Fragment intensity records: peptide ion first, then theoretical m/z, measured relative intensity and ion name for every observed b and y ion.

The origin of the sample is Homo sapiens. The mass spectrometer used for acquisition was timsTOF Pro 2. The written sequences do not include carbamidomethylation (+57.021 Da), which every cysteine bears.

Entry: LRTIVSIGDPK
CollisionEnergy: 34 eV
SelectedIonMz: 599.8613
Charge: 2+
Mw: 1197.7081
masses: [244.166, 416.214, 484.324, 529.298, 583.393, 616.330, 670.425, 715.398, 783.509, 840.530, 929.530, 955.557, 1052.610]
heights: [63, 13, 15, 28, 16, 14, 16, 15, 8, 7, 10, 100, 12]
ann: ["y2", "y4", "b4", "y5", "b5", "y6", "b6", "y7", "b7", "b8", "y9", "b9", "b10"]

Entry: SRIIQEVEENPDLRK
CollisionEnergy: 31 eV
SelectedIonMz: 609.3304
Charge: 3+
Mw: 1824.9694
masses: [244.140, 299.687, 303.214, 314.692, 357.224, 364.208, 371.714, 413.743, 416.298, 436.235, 470.309, 478.264, 500.757, 531.325, 542.785, 598.367, 628.378, 727.410, 742.421, 791.925, 826.478, 871.463, 955.521, 1000.506, 1084.563, 1099.574, 1198.606, 1228.617]
heights: [41, 62, 32, 44, 29, 42, 73, 38, 28, 50, 7, 48, 33, 42, 33, 51, 79, 96, 52, 16, 100, 55, 54, 23, 44, 25, 22, 35]
ann: ["b2", "b5^2+", "y2", "y5^2+", "b3", "b6^2+", "y6^2+", "b7^2+", "y3", "y7^2+", "b4", "b8^2+", "y8^2+", "y4", "b9^2+", "b5", "y5", "b6", "y6", "y13^2+", "b7", "y7", "b8", "y8", "b9", "y9", "b10", "y10"]

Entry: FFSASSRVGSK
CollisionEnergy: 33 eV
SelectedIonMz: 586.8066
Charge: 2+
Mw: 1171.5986
masses: [295.144, 382.176, 540.245, 633.368, 720.400, 783.378, 791.437, 878.469, 882.447, 939.468, 1025.537]
heights: [51, 82, 41, 68, 100, 67, 40, 51, 55, 74, 43]
ann: ["b2", "b3", "b5", "y6", "y7", "b7", "y8", "y9", "b8", "b9", "y10"]

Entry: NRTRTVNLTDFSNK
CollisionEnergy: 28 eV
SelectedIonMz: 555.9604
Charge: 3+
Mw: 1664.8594
masses: [348.188, 421.733, 586.313, 610.283, 659.847, 703.363, 728.416, 760.384]
heights: [100, 70, 62, 63, 60, 93, 65, 53]
ann: ["y3", "b7^2+", "b10^2+", "y5", "b11^2+", "b12^2+", "b6", "b13^2+"]

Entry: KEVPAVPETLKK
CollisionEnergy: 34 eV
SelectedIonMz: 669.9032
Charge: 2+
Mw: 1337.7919
masses: [357.213, 489.340, 525.303, 624.372, 715.435, 814.503, 885.540, 951.515, 982.593, 1064.599, 1081.662, 1192.694, 1210.704]
heights: [100, 52, 33, 60, 51, 42, 42, 25, 49, 22, 68, 26, 49]
ann: ["b3", "y4", "b5", "b6", "y6", "y7", "y8", "b9", "y9", "b10", "y10", "b11", "y11"]

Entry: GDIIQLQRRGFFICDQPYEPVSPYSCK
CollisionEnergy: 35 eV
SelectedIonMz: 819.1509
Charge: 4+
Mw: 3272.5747
masses: [394.175, 469.226, 527.282, 557.239, 640.366, 654.292, 663.805, 716.396, 741.324, 772.938, 840.392, 852.954, 910.467, 937.445, 974.497, 1066.487, 1080.627, 1104.555, 1169.076, 1229.551, 1326.604]
heights: [43, 83, 45, 50, 45, 29, 57, 33, 36, 33, 20, 63, 100, 36, 72, 31, 36, 56, 76, 24, 23]
ann: ["y3", "y8^2+", "b5", "y4", "b6", "y5", "y11^2+", "b12^2+", "y6", "b13^2+", "y7", "b14^2+", "b15^2+", "y8", "b16^2+", "y9", "b9", "b18^2+", "b19^2+", "y10", "y11"]

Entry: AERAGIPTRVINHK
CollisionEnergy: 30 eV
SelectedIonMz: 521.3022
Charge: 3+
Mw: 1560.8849
masses: [284.172, 357.188, 398.215, 428.225, 434.262, 476.770, 482.788, 485.247, 511.299, 526.304, 567.841, 582.846, 598.331, 603.359, 610.367, 639.867, 681.410, 695.383, 708.397, 796.431, 867.516, 952.532, 964.569, 1077.653, 1278.728]
heights: [32, 29, 13, 19, 21, 34, 36, 27, 43, 29, 57, 37, 54, 41, 23, 100, 26, 34, 72, 10, 23, 20, 15, 26, 7]
ann: ["y2", "b3", "y3", "b4", "y7^2+", "b9^2+", "y8^2+", "b5", "y4", "b10^2+", "y10^2+", "b11^2+", "b6", "y11^2+", "y5", "b12^2+", "y12^2+", "b7", "b13^2+", "b8", "y7", "b9", "y8", "y9", "b12"]

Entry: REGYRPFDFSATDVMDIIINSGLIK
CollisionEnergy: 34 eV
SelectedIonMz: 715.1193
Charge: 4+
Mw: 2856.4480
masses: [430.302, 517.334, 628.296, 631.377, 663.815, 714.339, 715.900, 744.461, 771.852, 821.386, 857.545, 886.907, 944.420, 970.630, 1000.962, 1057.504, 1085.656]
heights: [47, 32, 49, 20, 57, 37, 38, 100, 100, 79, 81, 29, 49, 11, 11, 33, 35]
ann: ["y4", "y5", "b10^2+", "y6", "b11^2+", "b12^2+", "y13^2+", "y7", "b13^2+", "b14^2+", "y8", "b15^2+", "b16^2+", "y9", "b17^2+", "b18^2+", "y10"]

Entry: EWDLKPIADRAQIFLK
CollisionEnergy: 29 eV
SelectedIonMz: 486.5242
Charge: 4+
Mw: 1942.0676
masses: [407.265, 531.309, 636.377, 648.408, 712.370, 875.546, 1061.610, 1271.747]
heights: [39, 42, 100, 38, 43, 38, 18, 29]
ann: ["y3", "y9^2+", "y11^2+", "y5", "b12^2+", "y7", "y9", "y11"]

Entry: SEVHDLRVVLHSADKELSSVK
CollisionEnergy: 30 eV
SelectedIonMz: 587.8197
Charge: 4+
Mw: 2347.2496
masses: [217.082, 333.213, 395.737, 420.245, 453.209, 468.749, 488.769, 518.283, 532.285, 533.329, 568.236, 600.815, 643.354, 662.372, 681.320, 686.870, 779.902, 790.467, 834.476, 905.494, 976.531, 1017.061, 1063.563, 1148.642]
heights: [27, 29, 90, 25, 27, 50, 46, 45, 72, 23, 100, 39, 51, 34, 38, 61, 50, 28, 17, 48, 21, 33, 38, 17]
ann: ["b2", "y3", "y7^2+", "y4", "b4", "b8^2+", "y9^2+", "b9^2+", "y10^2+", "y5", "b5", "y11^2+", "b11^2+", "y6", "b6", "b12^2+", "b14^2+", "y7", "y15^2+", "y8", "y9", "y18^2+", "y10", "b10"]

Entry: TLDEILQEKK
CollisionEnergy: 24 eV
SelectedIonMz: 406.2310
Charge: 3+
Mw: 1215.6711
masses: [404.250, 459.209, 501.777, 532.309, 558.319, 645.393, 758.477, 887.520]
heights: [21, 50, 100, 60, 96, 89, 60, 49]
ann: ["y3", "b4", "y8^2+", "y4", "y9^2+", "y5", "y6", "y7"]

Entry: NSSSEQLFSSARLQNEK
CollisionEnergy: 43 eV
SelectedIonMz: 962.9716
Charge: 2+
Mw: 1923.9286
masses: [276.155, 631.341, 746.332, 858.479, 893.400, 1032.543, 1292.696, 1420.754, 1549.797]
heights: [72, 54, 90, 100, 94, 85, 60, 8, 21]
ann: ["y2", "y5", "b7", "y7", "b8", "y9", "y11", "y12", "y13"]

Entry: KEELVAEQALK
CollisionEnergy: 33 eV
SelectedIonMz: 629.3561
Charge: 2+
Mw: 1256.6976
masses: [258.145, 387.187, 500.271, 588.335, 599.340, 659.372, 758.441, 871.525, 927.478, 998.515, 1000.567, 1111.599, 1129.610]
heights: [7, 79, 49, 50, 84, 65, 83, 94, 21, 100, 66, 79, 83]
ann: ["b2", "b3", "b4", "y5", "b5", "y6", "y7", "y8", "b8", "b9", "y9", "b10", "y10"]